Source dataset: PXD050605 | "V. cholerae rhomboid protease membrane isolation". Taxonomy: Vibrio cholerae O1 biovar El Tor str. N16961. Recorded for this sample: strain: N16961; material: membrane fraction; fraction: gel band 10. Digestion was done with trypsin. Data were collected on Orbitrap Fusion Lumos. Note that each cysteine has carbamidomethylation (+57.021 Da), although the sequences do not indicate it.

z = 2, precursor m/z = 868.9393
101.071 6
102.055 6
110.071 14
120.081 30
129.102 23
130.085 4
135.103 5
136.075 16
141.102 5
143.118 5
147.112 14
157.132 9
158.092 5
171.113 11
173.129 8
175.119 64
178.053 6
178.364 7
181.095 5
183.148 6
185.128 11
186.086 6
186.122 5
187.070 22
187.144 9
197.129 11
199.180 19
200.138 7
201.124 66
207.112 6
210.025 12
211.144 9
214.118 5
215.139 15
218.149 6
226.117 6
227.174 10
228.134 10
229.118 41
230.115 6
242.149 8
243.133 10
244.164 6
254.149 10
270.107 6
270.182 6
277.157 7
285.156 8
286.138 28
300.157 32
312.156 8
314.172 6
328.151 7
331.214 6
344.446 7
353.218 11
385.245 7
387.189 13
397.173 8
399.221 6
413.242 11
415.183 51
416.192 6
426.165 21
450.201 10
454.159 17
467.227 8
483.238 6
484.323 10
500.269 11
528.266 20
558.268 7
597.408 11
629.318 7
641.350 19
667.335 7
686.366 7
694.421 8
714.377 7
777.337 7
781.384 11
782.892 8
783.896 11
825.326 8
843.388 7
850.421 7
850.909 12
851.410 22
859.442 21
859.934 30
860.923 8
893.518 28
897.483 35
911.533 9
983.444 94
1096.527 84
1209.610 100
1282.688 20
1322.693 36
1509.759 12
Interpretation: DIGEILIDSNSIYER, 99%
Modifications: none
Share of listed intensity explained: 56%
Taxon: Vibrio cholerae
Order not fixed by the main ion series: D1-I2, D8-S9, S11-I12, Y13-E14
Peak labels: E immonium 102.055; Y immonium 136.075; internal IG-CO 143.118; y1-NH3 158.092; internal IG 171.113; y1 175.119; internal GE 187.070; internal IL-CO 199.180; a2 201.124; internal EI-CO 215.139; internal IL 227.174; b2 229.118; internal EI 243.133; internal IY 277.157; b3 286.138; internal IGE 300.157; a4 387.189; b4-H2O 397.173; internal IGEI 413.242; b4 415.183; y3-NH3 450.201; y3 467.227; a5 500.269; b5 528.266; b6 641.350; y5 667.335; y6 781.384; precursor-H2O^2+ 859.934; y8 983.444; y9 1096.527; y10 1209.610; y11 1322.693